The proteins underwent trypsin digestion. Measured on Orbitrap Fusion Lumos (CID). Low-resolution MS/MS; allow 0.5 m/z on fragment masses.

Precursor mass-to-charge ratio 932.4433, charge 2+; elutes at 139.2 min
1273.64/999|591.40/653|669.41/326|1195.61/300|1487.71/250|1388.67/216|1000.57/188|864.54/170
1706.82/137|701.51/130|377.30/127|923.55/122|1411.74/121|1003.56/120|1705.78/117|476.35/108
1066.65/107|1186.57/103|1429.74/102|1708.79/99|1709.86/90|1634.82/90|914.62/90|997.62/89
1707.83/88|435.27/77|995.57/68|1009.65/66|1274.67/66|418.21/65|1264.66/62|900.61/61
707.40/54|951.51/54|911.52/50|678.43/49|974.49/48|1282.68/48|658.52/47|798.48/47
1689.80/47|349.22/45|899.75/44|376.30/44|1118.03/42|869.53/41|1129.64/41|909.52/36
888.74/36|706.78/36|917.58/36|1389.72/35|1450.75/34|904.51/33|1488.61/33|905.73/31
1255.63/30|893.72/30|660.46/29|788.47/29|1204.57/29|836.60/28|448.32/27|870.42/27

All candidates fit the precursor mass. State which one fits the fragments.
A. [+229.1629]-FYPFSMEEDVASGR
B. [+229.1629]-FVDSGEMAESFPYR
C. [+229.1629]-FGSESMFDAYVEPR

Final answer: B, [+229.1629]-FVDSGEMAESFPYR. A count of matched b and y ions gives 3 for A, 21 for B and 3 for C.

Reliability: 0.99
Labelled peaks:
  435.27 y3
  669.41 y5
  798.48 y6
  869.53 y7
  1000.57 y8
  1129.64 y9
  1186.57 y10
  1273.64 y11
  1388.67 y12
  1487.71 y13
  377.30 b1
  476.35 b2
  591.40 b3
  678.43 b4
  864.54 b6
  995.57 b7
  1066.65 b8
  1195.61 b9
  1282.68 b10
  1429.74 b11
  1689.80 b13
  418.21 y3-17
  1255.63 y11-18
  660.46 b4-18
  1264.66 b10-18
  1411.74 b11-18
  349.22 a1
  448.32 a2
  707.40 a5
  836.60 a6
  923.55 precursor-18(2+)
  870.42 y7 M+1
  1274.67 y11 M+1
  1389.72 y12 M+1
  1488.61 y13 M+1